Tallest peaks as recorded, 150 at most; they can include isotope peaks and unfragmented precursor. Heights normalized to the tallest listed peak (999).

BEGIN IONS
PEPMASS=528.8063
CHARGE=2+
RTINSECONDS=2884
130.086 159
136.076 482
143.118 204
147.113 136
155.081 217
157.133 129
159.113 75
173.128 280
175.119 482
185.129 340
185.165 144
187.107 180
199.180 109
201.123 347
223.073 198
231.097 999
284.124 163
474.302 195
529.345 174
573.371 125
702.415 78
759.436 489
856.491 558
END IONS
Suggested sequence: VTPGQ(deam)VISVR
Conf.: 99%
Formula: C46H81N13O15 | Calculated monoisotopic mass: 1055.5975 Da | Backbone bonds with an ion: 6 of 9 | Stretches of unproven order: V1-T2, I7-V9
Fragment matches: int(PG) = 155.081; int(SV-28) = 159.113; a2 = 173.128; y1 = 175.119; int(SV) = 187.107; b2 = 201.123; int(PGQ(deam)) = 284.124; y4 = 474.302; y5 = 573.371; y6 = 702.415; y7 = 759.436; y8 = 856.491

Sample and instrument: Protease: trypsin. Spectrometer: Q Exactive.